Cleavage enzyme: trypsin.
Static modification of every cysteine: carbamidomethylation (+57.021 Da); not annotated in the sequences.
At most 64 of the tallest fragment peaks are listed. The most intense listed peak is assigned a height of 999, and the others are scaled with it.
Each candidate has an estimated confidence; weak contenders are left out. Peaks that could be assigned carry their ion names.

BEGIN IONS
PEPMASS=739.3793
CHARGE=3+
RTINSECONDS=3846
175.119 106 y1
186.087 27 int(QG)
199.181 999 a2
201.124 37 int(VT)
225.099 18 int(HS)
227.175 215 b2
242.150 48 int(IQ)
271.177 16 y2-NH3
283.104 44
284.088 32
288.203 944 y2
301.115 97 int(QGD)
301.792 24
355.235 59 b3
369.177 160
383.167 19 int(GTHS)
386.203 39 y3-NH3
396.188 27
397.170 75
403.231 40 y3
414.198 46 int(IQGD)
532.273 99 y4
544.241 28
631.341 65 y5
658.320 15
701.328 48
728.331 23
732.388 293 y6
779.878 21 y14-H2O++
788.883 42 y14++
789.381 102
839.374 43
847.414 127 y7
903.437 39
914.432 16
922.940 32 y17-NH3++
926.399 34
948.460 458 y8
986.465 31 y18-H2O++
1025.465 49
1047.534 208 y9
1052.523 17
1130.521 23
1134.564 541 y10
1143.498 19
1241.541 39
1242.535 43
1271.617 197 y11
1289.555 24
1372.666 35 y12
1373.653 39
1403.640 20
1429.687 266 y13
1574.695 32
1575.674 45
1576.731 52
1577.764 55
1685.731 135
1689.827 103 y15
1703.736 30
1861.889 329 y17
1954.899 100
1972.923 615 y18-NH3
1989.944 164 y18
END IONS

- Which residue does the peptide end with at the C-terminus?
  Arginine, symbol R.

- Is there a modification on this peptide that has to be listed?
  The answer is no.

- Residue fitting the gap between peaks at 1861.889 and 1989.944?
  The peaks are 128.055 apart, matching glutamine (Q) with residue mass 128.059.

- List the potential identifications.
  1. LIQGDIFGTHSVTDTVEDIR	99%